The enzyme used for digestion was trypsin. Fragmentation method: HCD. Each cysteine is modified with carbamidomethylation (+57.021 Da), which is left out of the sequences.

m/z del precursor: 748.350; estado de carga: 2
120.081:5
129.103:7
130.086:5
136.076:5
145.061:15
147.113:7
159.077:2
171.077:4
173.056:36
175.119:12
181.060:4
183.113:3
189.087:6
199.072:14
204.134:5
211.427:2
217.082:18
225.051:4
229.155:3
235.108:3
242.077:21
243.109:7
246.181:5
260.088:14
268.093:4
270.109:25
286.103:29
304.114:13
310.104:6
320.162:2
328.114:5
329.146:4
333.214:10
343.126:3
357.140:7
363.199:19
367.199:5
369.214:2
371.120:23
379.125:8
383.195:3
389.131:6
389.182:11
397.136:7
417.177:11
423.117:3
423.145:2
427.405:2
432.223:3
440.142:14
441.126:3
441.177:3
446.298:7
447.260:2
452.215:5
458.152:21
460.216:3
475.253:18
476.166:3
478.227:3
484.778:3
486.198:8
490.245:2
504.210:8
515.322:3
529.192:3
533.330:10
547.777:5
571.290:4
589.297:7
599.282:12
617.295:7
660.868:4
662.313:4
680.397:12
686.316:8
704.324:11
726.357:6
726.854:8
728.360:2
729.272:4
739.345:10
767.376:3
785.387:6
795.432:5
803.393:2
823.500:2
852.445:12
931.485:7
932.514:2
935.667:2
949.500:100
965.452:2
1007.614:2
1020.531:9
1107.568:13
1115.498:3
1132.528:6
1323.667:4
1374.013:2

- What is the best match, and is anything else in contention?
  [Carbamyl]-ESESAPGDFSLSVK - 0.99

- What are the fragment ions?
  120.081 [imm. F], 129.103 [y1-H2O], 130.086 [y1-NH3], 145.061 [a1], 147.113 [y1], 159.077 [int. SA], 173.056 [b1], 189.087 [int. SE-CO], 199.072 [int. SE-H2O], 217.082 [int. SE], 229.155 [y2-NH3], 235.108 [int. FS], 242.077 [b2-H2O], 246.181 [y2], 260.088 [b2], 270.109 [int. PGD], 286.103 [int. SES-H2O], 304.114 [int. SES], 333.214 [y3], 371.120 [b3-H2O], 389.131 [b3], 417.177 [int. PGDF], 446.298 [y4], 458.152 [b4-H2O], 475.253 [y9²⁺], 476.166 [b4], 504.210 [int. PGDFS], 515.322 [y5-H2O], 529.192 [b5-H2O], 533.330 [y5], 617.295 [int. PGDFSL], 680.397 [y6], 739.345 [prec-H2O²⁺], 795.432 [y7], 852.445 [y8], 931.485 [y9-H2O], 949.500 [y9], 1020.531 [y10], 1107.568 [y11]

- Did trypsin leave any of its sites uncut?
  No.